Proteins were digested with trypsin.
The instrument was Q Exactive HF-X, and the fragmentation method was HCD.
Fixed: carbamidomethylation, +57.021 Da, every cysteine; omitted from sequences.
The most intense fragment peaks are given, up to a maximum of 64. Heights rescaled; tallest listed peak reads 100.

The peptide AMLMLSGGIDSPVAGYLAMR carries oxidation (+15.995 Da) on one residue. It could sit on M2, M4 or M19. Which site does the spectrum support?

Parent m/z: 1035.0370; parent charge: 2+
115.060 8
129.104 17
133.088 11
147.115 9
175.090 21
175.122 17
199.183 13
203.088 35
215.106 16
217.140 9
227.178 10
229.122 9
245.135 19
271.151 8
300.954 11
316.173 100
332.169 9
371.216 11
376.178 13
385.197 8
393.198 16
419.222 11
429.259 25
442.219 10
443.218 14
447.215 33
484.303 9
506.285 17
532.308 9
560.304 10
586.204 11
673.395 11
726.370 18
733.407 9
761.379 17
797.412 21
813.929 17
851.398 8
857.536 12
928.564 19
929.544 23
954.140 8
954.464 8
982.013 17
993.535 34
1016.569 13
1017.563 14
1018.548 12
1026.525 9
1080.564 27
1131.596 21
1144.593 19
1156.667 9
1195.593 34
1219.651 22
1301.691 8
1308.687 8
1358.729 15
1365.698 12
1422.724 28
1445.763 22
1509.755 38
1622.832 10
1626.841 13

Localized to M19: AMLMLSGGIDSPVAGYLAM(ox)R. M19 fits y9 at 993.535, y11 at 1195.593 and y15 at 1509.755; the alternative, M4, fails to. Judged by b2 at 203.088, b3 at 316.173 and y15 at 1509.755, the fit is to M19 and not to M2.

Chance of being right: 90%
Fragment annotation: 175.090 -> a2 | 175.122 -> y1 | 203.088 -> b2 | 217.140 -> int(ML-28) | 229.122 -> int(ID) | 245.135 -> int(ML) | 316.173 -> b3 | 332.169 -> int(MLS) | 376.178 -> int(MLM) | 393.198 -> y3 | 419.222 -> a4 | 447.215 -> b4 | 506.285 -> y4 | 532.308 -> a5 | 560.304 -> b5 | 726.370 -> y6 | 733.407 -> y7-64 | 761.379 -> b8 | 797.412 -> y7 | 993.535 -> y9 | 1016.569 -> y10-64 | 1026.525 -> precursor-17(2+) | 1080.564 -> y10 | 1131.596 -> y11-64 | 1195.593 -> y11 | 1308.687 -> y12 | 1358.729 -> y14-64 | 1365.698 -> y13 | 1422.724 -> y14 | 1445.763 -> y15-64 | 1509.755 -> y15 | 1622.832 -> y16